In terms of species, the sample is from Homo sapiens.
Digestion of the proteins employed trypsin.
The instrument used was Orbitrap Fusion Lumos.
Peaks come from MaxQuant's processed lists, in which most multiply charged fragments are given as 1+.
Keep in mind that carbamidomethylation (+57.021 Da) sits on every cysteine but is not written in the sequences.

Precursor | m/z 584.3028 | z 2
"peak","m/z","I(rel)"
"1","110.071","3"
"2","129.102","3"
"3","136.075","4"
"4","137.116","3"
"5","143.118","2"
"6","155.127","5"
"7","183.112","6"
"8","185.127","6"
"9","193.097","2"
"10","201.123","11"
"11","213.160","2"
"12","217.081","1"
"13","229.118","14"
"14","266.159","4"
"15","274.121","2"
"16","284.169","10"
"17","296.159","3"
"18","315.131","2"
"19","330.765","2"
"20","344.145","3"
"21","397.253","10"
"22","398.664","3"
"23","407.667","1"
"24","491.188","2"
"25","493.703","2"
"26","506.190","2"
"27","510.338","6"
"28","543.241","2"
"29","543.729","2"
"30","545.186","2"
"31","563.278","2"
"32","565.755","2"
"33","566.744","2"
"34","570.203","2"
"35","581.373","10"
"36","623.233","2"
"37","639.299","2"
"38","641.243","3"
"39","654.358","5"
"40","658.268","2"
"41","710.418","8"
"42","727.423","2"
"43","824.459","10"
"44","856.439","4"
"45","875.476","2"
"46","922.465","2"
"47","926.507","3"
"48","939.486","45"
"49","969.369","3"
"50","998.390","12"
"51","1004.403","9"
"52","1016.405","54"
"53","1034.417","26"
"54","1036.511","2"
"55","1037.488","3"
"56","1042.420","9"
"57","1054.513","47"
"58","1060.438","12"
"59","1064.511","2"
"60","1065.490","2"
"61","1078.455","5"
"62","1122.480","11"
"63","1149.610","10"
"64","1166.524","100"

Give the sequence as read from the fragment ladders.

Taking the precursor at m/z 584.3028 with its charge of 2+, we get a neutral mass of 1166.591 Da.

Starting from water plus a proton (19.018), the y series reads from the C-terminus:
y1 155.127: +136.109 = K(+8.01)
y2 284.169: +129.042 = E
y3 397.253: +113.084 = L/I
y4 510.338: +113.085 = L/I
y5 581.373: +71.035 = A
y6 710.418: +129.045 = E
y7 824.459: +114.041 = N
y8 939.486: +115.027 = D
y9 1054.513: +115.027 = D
Between the last y ion and the whole peptide (MH+): 113.09 = L/I

b ladder (N-terminus first), start = proton (1.007):
b2 229.118: +228.111 = a gap consistent with D + L/I, or E + V, or M + P
b3 344.145: +115.027 = D
b? 658.268: +314.123 = a gap consistent with Q + W

matched_peptide = LDDNEALIEK[+8.0142]; calculated_mass = 1166.591 Da. Telling L from I takes more than these masses.

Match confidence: 0.99
Ions assigned:
137.12 y(1)-H2O
155.13 y(1)
201.12 a(2)
229.12 b(2)
266.16 y(2)-H2O
284.17 y(2)
315.13 internal-NEA
344.15 b(3)
397.25 y(3)
510.34 y(4)
570.20 b(5)-NH3
581.37 y(5)
641.24 b(6)-NH3
658.27 b(6)
710.42 y(6)
824.46 y(7)
922.47 y(8)-NH3
939.49 y(8)
1036.51 y(9)-H2O
1037.49 y(9)-NH3
1054.51 y(9)